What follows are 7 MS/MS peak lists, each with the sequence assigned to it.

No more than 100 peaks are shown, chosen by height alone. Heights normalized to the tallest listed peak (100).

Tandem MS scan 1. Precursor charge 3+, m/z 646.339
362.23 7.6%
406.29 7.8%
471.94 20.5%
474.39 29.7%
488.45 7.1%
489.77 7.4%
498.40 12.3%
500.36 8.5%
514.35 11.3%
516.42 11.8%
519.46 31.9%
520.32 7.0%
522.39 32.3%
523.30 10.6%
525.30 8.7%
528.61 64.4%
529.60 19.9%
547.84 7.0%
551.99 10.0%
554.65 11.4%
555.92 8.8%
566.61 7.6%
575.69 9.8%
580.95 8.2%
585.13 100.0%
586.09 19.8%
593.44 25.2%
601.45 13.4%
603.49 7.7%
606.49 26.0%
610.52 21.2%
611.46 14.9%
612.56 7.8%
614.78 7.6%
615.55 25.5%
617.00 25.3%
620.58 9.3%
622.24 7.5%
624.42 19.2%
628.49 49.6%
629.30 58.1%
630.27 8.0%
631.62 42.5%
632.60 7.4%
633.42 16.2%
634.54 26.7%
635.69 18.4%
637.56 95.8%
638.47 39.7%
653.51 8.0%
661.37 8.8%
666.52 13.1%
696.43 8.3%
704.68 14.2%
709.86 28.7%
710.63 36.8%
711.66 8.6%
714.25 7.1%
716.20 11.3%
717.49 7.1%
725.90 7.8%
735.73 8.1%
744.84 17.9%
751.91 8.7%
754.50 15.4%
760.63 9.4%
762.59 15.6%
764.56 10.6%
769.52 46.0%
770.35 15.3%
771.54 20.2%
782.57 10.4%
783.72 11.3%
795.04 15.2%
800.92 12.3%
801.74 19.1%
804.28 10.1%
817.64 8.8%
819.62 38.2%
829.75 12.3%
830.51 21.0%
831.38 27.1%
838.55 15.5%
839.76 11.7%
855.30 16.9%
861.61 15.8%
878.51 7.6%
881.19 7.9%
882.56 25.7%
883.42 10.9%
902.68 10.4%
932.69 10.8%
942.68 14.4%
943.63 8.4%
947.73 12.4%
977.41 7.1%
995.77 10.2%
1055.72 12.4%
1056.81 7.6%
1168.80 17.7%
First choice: HATDFSGLLLLYSSLGDK
Posterior probability: 90%
Molecular formula: C88H137N21O28; Cleavages seen: 6 of 17; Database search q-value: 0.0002; Observed mass: 1935.995 Da
Annotation:
  585.13 b11++
  528.61 b10++
  769.52 y7
  519.46 y5
  606.49 y6
  882.56 y8
  471.94 b9++
  1168.80 b11
  838.55 b16++
  770.35 y7 isotope
  942.68 b9
  666.52 b12++
  1055.72 b10
  498.40 y9++
  883.42 y8 isotope
  995.77 y9
  943.63 b9 isotope
  1056.81 b10 isotope
  520.32 y5 isotope

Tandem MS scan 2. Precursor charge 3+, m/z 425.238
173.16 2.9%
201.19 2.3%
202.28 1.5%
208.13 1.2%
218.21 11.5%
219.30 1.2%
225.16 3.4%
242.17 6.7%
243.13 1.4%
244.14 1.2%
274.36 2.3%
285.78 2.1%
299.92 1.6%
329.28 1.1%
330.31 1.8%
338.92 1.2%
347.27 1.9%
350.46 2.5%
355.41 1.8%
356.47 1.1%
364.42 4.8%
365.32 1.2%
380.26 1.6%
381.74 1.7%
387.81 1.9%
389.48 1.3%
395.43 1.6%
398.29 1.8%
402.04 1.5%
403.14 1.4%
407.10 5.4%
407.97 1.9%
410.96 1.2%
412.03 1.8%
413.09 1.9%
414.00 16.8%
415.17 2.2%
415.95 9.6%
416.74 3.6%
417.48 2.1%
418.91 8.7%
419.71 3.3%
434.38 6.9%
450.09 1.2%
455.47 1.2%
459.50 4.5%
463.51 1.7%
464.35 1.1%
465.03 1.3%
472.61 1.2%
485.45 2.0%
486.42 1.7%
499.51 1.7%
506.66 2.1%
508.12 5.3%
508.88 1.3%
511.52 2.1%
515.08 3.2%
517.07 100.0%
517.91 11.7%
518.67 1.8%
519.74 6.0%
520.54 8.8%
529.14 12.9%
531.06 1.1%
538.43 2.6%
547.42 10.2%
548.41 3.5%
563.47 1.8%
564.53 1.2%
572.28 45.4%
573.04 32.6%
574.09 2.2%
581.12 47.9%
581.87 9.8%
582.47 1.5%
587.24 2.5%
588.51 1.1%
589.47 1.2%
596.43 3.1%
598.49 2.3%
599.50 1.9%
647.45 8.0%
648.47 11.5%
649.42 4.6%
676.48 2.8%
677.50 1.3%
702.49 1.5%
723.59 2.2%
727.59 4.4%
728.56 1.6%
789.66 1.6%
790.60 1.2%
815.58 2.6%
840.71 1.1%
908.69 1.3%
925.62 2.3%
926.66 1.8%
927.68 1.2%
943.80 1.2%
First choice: LQDKLELSEAK
Posterior probability: 99%
Molecular formula: C55H96N14O20; Cleavages seen: 8 of 10; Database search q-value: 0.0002; Observed mass: 1272.692 Da
Annotation:
  517.07 y9++
  581.12 y10++
  529.14 b9++
  218.21 y2
  547.42 y5
  434.38 y4
  242.17 b2
  364.42 b6++
  459.50 y8++
  727.59 b6
  548.41 y5 isotope
  676.48 y6
  598.49 b5
  201.19 y2-NH3
  274.36 y5++
  485.45 b4
  728.56 b6 isotope
  677.50 y6 isotope

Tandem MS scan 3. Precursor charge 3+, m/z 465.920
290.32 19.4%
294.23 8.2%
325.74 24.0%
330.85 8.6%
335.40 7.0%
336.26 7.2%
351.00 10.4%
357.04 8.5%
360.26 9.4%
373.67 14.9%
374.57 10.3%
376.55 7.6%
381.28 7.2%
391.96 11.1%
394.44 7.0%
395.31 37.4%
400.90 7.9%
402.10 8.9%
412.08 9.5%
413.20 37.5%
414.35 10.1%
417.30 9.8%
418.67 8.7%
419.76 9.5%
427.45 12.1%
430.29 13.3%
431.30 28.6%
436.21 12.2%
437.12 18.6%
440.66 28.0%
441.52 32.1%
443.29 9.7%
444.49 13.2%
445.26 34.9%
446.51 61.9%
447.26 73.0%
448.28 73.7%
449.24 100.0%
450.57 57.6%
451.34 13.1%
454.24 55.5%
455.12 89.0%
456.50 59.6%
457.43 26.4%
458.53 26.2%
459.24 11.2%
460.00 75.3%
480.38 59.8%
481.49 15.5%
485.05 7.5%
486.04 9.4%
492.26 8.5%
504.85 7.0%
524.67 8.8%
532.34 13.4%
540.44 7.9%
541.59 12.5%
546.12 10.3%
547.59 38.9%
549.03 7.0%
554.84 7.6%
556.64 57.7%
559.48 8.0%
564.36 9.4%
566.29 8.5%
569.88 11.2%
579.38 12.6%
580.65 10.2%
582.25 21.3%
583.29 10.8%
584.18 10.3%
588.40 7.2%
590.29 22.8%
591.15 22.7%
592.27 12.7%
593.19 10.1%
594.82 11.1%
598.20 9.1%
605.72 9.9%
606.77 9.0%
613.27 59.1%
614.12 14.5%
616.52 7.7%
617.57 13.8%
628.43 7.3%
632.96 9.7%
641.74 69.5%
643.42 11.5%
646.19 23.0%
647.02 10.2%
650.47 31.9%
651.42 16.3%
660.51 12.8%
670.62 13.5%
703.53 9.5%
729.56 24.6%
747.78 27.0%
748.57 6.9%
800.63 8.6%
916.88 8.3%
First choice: NGIKFGEAVWFK
Posterior probability: 99%
Molecular formula: C68H98N16O16; Cleavages seen: 8 of 11; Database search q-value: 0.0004; Observed mass: 1394.738 Da
Annotation:
  460.00 prec-H2O+++
  641.74 y11++
  480.38 y3
  613.27 y10++
  556.64 y9++
  413.20 b4
  395.31 b4-H2O
  650.47 y5
  651.42 y5 isotope
  481.49 y3 isotope
  579.38 y4
  414.35 b4 isotope
  294.23 y2
  616.52 b11-H2O++
  381.28 y6-H2O++

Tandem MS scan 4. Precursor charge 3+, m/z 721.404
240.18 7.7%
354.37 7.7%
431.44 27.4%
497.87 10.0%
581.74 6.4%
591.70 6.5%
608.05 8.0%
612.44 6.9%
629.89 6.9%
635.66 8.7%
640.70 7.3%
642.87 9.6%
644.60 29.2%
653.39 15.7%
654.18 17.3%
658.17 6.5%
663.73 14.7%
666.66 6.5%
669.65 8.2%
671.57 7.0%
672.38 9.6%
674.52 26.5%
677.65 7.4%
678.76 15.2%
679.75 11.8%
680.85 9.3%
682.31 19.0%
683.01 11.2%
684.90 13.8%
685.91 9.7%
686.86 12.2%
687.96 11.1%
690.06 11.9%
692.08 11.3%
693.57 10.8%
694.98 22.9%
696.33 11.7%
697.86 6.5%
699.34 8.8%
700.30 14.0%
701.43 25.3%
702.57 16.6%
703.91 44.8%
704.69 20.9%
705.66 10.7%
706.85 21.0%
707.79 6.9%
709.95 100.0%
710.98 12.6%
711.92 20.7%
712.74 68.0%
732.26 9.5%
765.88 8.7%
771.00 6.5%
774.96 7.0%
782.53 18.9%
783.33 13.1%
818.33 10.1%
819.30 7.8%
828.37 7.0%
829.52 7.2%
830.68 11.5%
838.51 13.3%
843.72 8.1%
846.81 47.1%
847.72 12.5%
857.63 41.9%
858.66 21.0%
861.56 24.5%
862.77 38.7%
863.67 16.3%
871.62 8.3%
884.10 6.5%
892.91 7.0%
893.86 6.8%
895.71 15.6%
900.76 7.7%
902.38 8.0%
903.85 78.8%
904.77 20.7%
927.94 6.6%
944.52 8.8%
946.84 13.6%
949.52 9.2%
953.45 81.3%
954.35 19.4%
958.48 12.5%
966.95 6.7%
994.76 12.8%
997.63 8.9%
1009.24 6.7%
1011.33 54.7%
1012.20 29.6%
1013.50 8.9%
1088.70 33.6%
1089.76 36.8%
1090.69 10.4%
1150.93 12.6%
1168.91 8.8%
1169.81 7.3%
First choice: EKVNGATVNVGVHPSNVVITK
Posterior probability: 99%
Molecular formula: C94H160N28O30; Cleavages seen: 7 of 20; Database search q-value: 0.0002; Taxon: Selaginella moellendorffii; Observed mass: 2161.190 Da
Annotation:
  953.45 y19++
  903.85 y18++
  846.81 y17++
  857.63 y8
  858.66 y8 isotope
  682.31 b7-H2O or y13++
  782.53 y15++ or b8-NH3
  653.39 b13++
  700.30 b7
  994.76 y9
  818.33 y16++
  732.26 y14++
  240.18 b2-H2O

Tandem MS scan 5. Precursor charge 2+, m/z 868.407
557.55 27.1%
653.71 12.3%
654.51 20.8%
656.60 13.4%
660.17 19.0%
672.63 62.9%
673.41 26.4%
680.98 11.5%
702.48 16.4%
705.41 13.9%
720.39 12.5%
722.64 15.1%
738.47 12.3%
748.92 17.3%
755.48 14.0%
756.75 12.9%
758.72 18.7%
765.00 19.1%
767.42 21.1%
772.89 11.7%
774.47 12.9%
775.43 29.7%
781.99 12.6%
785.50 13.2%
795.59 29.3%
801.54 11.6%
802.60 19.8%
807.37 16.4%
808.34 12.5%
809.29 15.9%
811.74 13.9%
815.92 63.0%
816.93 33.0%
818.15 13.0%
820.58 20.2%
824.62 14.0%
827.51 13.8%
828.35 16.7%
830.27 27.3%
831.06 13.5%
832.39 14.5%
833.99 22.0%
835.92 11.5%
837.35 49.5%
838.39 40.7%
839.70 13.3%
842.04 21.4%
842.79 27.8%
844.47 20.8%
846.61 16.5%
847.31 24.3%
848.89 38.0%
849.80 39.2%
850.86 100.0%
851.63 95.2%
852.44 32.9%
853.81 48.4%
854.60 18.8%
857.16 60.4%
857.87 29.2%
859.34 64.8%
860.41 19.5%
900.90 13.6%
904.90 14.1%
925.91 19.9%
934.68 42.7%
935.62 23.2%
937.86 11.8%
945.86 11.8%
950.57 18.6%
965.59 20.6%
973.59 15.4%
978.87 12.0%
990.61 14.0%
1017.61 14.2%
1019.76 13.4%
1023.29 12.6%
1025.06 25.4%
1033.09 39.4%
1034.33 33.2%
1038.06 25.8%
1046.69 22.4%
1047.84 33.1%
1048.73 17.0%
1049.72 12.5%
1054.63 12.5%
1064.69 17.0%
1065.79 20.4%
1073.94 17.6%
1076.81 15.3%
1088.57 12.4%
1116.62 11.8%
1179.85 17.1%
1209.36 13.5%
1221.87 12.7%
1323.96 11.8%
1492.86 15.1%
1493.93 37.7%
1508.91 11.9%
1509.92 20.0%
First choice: NLGDDSSIYVDPTDPK
Posterior probability: 90%
Molecular formula: C74H114N18O30; Cleavages seen: 9 of 15; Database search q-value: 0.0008; Taxon: Selaginella moellendorffii; Observed mass: 1734.799 Da
Annotation:
  859.34 prec-H2O++
  672.63 y6
  934.68 y8
  1047.84 y9
  557.55 y5
  935.62 y8 isotope
  1046.69 b10-H2O
  965.59 b9
  802.60 b8
  1179.85 b11
  1048.73 y9 isotope
  1064.69 b10
  1492.86 b14
  811.74 y15++
  1221.87 y11
  1508.91 y14

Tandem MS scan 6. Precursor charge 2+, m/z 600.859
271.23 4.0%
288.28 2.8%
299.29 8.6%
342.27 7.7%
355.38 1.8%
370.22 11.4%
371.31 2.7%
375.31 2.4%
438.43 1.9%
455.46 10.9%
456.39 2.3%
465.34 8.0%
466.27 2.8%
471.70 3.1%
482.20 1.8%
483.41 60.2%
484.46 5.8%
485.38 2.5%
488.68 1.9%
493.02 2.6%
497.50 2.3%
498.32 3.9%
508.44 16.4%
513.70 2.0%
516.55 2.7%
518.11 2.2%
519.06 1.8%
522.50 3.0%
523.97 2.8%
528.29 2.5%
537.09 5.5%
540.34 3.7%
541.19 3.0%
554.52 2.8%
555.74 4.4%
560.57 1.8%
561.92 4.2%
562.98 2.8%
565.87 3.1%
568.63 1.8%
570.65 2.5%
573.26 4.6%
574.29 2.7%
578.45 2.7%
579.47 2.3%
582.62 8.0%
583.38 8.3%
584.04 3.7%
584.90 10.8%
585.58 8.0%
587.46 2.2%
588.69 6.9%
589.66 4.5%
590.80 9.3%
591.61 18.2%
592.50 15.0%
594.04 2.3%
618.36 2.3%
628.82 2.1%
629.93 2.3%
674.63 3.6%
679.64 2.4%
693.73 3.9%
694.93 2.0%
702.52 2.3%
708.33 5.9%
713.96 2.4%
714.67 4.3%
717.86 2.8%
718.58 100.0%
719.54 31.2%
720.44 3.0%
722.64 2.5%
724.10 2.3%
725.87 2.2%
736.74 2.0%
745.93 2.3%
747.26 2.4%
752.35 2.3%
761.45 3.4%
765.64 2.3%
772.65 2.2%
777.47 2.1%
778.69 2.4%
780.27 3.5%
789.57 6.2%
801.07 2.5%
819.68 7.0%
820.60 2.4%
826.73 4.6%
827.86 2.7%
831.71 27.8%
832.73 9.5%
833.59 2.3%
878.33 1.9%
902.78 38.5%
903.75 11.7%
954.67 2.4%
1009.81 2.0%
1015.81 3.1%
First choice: GAGLAIPVFSIR
Posterior probability: 99%
Molecular formula: C56H93N15O14; Cleavages seen: 7 of 11; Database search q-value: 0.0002; Observed mass: 1199.703 Da
Annotation:
  718.58 y6
  483.41 b6
  902.78 y8
  719.54 y6 isotope
  831.71 y7
  508.44 y9++
  903.75 y8 isotope
  370.22 b5
  455.46 a6
  832.73 y7 isotope
  299.29 b4
  465.34 b6-H2O
  484.46 b6 isotope
  826.73 b9
  1015.81 y9
  522.50 y4
  466.27 b6-H2O isotope
  288.28 y2
  827.86 b9 isotope
  371.31 b5 isotope
  679.64 b8
  375.31 y3

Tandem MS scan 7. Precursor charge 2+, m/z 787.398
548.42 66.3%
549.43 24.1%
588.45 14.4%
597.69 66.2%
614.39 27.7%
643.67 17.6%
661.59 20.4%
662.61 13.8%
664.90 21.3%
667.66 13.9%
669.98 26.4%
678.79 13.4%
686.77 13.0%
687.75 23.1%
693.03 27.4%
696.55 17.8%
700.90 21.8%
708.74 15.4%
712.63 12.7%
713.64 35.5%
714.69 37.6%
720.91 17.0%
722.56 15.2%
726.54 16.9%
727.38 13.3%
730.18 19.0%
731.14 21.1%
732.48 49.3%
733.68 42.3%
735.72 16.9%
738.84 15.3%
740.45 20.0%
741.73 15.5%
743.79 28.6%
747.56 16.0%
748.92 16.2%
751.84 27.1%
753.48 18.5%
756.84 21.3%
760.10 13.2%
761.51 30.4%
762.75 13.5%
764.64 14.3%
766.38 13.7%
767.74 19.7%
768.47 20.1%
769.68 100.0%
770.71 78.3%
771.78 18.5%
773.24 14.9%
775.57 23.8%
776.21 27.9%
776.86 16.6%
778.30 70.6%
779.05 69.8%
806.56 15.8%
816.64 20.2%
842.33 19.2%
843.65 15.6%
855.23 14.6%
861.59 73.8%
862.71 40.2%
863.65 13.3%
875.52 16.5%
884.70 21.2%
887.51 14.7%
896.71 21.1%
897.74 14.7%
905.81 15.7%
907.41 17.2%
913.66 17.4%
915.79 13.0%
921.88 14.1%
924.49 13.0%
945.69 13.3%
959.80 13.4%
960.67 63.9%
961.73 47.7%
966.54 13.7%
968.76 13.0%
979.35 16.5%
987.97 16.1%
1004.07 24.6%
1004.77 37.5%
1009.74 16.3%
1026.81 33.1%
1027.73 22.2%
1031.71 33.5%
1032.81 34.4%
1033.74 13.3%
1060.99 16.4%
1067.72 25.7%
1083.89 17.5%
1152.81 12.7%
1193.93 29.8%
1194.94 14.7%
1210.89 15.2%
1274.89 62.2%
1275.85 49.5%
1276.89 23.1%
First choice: WINEAVEAIGADASK
Posterior probability: 99%
Molecular formula: C69H108N18O24; Cleavages seen: 7 of 14; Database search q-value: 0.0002; Observed mass: 1572.781 Da
Annotation:
  861.59 y9
  778.30 prec-H2O++
  548.42 y6
  960.67 y10
  1274.89 y13
  1275.85 y13 isotope
  732.48 y8
  961.73 y10 isotope
  862.71 y9 isotope
  713.64 b6
  1031.71 y11
  1026.81 b9
  614.39 b5
  549.43 y6 isotope
  1027.73 b9 isotope
  661.59 y7
  696.55 b6-NH3
  913.66 b8

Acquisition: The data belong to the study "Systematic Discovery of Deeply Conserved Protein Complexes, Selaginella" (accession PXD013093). Sample: Selaginella moellendorffii. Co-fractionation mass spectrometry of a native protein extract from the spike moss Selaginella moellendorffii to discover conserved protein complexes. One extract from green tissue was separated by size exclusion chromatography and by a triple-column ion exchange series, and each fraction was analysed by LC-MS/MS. The digesting enzyme was trypsin. The mass spectrometer was Orbitrap Fusion Lumos. Fragment tolerance: 0.5 m/z.